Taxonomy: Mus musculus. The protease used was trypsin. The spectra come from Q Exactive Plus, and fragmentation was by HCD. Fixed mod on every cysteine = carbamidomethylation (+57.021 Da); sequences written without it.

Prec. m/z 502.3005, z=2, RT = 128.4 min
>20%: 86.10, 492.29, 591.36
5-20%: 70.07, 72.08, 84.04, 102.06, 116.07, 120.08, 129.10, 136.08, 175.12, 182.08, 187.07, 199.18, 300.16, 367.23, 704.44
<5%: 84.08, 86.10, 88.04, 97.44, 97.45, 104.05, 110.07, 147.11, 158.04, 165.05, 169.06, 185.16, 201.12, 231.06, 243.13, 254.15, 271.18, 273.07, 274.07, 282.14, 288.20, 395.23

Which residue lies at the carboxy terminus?
It is arginine (R).

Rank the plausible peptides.
EGLIVGFIR
Assignment confidence: secure, 99%

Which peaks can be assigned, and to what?
175.12: y1; 288.20: y2; 492.29: y4; 591.36: y5; 704.44: y6; 187.07: b2; 300.16: b3; 271.18: y2-NH3; 169.06: b2-H2O; 282.14: b3-H2O; 395.23: b4-H2O; 102.06: a1; 72.08: Imm-V; 84.04: Imm-E-H2O; 86.10: Imm-L/I; 120.08: Imm-F

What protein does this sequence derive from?
Vacuolar protein sorting-associated protein 51 homolog (Vps51, Q3UVL4), residues 491 to 499.